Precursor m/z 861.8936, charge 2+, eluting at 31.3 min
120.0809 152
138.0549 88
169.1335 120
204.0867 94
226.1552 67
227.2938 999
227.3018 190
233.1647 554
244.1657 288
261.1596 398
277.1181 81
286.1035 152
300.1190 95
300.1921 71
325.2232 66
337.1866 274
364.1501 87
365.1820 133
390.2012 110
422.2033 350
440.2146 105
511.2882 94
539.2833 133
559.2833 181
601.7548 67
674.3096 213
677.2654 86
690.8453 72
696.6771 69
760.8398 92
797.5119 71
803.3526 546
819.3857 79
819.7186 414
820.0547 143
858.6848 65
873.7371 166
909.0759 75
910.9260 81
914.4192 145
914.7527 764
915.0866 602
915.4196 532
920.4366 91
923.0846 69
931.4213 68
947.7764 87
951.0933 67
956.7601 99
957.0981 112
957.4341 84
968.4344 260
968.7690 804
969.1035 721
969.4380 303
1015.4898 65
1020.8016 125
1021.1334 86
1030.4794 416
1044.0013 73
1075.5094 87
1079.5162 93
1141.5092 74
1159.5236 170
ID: LFESSENIEDSNNPK (confidence 0.99)
Mods: none
Elemental formula: C72H111N19O30
Precursor mass error: -1.0 ppm
Share of listed intensity explained: 26%
Backbone bonds with an ion: 8 of 14
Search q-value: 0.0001
Source protein: Protein EVI2B (EVI2B, P34910)
Taxon: Homo sapiens
Measured neutral mass: 1721.773 Da
Order not shown by the fragments: L1-F2, N7-I8, S11-N13, P14-K15
Annotated peaks: 244.17 (y2), 559.28 (y5), 674.31 (y6), 803.35 (y7), 1030.48 (y9), 1159.52 (y10), 261.16 (b2), 390.20 (b3), 920.44 (b8), 226.16 (y2-H2O), 1141.51 (y10-H2O), 233.16 (a2), 364.15 (internal-FES), 120.08 (imm F)

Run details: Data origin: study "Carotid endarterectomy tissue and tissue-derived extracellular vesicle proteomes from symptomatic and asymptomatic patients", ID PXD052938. The sample was taken from Homo sapiens. Cleavage enzyme: trypsin. Fragmentation by HCD; spectra measured on Orbitrap Exploris 480.